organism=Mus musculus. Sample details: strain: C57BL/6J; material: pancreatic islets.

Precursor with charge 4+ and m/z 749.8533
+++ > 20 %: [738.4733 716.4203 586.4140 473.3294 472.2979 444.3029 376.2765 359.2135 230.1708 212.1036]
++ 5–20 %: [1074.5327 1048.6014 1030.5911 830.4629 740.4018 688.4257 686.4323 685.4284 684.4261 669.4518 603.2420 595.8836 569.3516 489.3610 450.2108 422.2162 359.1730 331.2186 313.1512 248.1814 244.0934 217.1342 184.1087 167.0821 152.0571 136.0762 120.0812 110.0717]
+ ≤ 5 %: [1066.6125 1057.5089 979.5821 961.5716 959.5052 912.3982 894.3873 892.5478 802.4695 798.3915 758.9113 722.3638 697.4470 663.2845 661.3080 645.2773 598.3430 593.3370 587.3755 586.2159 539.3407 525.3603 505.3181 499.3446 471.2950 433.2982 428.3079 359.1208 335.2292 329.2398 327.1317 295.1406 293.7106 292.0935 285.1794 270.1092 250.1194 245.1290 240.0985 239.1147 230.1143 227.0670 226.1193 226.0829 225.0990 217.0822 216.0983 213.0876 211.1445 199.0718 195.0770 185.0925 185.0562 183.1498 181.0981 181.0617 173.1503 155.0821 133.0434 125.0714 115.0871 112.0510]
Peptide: (tmt)-EIPFNEDPNPNTHSS(ph)GPST(ph)PLK(tmt) [very weak, 30%] or (tmt)-EIPFNEDPNPNTHSSGPS(ph)T(ph)PLK(tmt) [very weak, 25%] or (tmt)-EIPFNEDPNPNTHS(ph)SGPST(ph)PLK(tmt) [very weak, 25%] or (tmt)-EIPFNEDPNPNT(ph)HSSGPST(ph)PLK(tmt) [very weak, 10%]
Same sequence; the site is what is uncertain.
Taxon: Mus musculus; Precursor neutral mass: 2995.384 Da
Ions assigned for the leading candidate:
376.28	y1
489.36	y2
586.41	y3
293.71	y3²⁺
359.21	b1
472.30	b2
569.35	b3
716.42	b4
830.46	b5
959.51	b6
1074.53	b7
669.45	y4-H3PO4
335.23	y4-H3PO4²⁺
1057.51	b7-NH3
331.22	a1
444.30	a2
688.43	a4
802.47	a5
155.08	GP internal
167.08	PS-H2O internal
183.15	IP-CO internal
184.11	PN-CO internal
185.09	PS internal
211.14	IP internal
212.10	PN internal
213.09	DP internal
216.10	NT internal
217.13	PF-CO internal
225.10	HS internal
226.08	NE-H2O internal
239.11	TH internal
244.09	NE internal
245.13	PF internal
295.14	PNT-H2O internal
313.15	PNT internal
327.13	DPN internal
359.12	NED internal
359.17	PFN internal
450.21	PNTH internal
603.24	PFNED internal
661.31	PNPNTH internal
110.07	immonium H
120.08	immonium F
230.17	whole tag